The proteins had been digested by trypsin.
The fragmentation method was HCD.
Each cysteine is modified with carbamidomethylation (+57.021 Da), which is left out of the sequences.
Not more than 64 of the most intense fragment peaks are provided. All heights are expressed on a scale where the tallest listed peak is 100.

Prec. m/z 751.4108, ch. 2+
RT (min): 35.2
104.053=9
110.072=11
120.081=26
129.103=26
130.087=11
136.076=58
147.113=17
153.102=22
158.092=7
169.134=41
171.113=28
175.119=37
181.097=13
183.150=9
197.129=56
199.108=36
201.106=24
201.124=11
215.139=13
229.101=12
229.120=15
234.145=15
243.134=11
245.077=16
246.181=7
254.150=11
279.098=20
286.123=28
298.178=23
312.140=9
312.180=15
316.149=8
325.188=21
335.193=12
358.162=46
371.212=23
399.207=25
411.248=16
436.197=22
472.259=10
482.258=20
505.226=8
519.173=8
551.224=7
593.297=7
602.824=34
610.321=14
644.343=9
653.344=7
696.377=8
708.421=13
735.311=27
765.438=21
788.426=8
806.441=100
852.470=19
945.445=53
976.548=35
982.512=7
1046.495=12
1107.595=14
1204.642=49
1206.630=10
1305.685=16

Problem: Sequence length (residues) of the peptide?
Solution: Residues: 14.

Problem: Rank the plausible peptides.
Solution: VPTPMGLPVQFTSK - confident

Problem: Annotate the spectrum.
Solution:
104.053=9 imm(M)
110.072=11 ?
120.081=26 imm(F)
129.103=26 y1-H2O
130.087=11 y1-NH3
136.076=58 ?
147.113=17 y1
153.102=22 ?
158.092=7 ?
169.134=41 a2
171.113=28 internal-GL
175.119=37 ?
181.097=13 internal-PT-H2O
183.150=9 ?
197.129=56 b2
199.108=36 internal-PT
201.106=24 internal-PM-CO
201.124=11 ?
215.139=13 ?
229.101=12 internal-PM
229.120=15 ?
234.145=15 y2
243.134=11 ?
245.077=16 ?
246.181=7 ?
254.150=11 ?
279.098=20 ?
286.123=28 internal-PMG
298.178=23 b3
312.140=9 ?
312.180=15 ?
316.149=8 ?
325.188=21 internal-PVQ
335.193=12 y3
358.162=46 ?
371.212=23 ?
399.207=25 internal-PMGL
411.248=16 ?
436.197=22 ?
472.259=10 internal-PVQF
482.258=20 y4
505.226=8 ?
519.173=8 ?
551.224=7 ?
593.297=7 y5-NH3
602.824=34 y11^2+
610.321=14 y5
644.343=9 y12-H2O^2+
653.344=7 y12^2+
696.377=8 b7
708.421=13 ?
735.311=27 ?
765.438=21 ?
788.426=8 y7-H2O
806.441=100 y7
852.470=19 ?
945.445=53 ?
976.548=35 y9
982.512=7 ?
1046.495=12 ?
1107.595=14 y10
1204.642=49 y11
1206.630=10 ?
1305.685=16 y12

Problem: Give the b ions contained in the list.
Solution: b2, b3 and b7.